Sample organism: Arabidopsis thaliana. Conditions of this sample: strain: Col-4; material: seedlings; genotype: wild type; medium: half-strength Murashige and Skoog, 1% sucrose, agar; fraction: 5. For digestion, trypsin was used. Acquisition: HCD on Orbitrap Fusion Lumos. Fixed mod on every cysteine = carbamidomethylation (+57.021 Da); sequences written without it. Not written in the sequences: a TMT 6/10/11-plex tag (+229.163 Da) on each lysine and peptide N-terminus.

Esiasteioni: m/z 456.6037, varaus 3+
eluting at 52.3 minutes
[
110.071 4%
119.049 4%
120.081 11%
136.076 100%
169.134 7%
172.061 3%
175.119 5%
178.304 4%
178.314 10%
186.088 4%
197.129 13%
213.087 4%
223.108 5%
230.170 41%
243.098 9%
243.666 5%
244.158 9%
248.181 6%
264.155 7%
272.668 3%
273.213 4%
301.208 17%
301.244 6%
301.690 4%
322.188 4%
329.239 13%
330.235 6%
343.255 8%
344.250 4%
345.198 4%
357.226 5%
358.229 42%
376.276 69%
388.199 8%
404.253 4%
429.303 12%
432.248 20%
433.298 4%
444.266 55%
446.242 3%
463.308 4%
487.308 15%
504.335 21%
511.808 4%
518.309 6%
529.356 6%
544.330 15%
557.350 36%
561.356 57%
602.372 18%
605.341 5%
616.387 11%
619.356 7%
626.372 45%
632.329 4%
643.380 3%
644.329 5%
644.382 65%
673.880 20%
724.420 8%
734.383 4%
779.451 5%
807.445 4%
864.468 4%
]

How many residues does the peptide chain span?
8 amino acid residues.

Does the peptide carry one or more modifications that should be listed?
No, none.

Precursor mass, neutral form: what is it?
In daltons, 1366.789, from (m/z − 1.00728) × 3.

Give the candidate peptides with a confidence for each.
VDLSYGQK, 99%

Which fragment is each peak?
y1 +K 376.276
y2 +Q 504.335
y3 +G 561.356
y4 +Y 724.420
b1 +V 329.239
b2 +D 444.266
b3 +L 557.350
b4 +S 644.382
b5 +Y 807.445
b6 +G 864.468
y2-NH3 487.308
y2-NH3^2 244.158
y3-NH3 544.330
y3-NH3^2 272.668
b4-H2O 626.372
a1 301.244
a3 529.356
a4 616.387
a5 779.451
int. GQ 186.088
Imm-Y 136.076
whole tag 230.170

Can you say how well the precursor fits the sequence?
With a calculated m/z of 456.6027, the error comes to +2.2 ppm.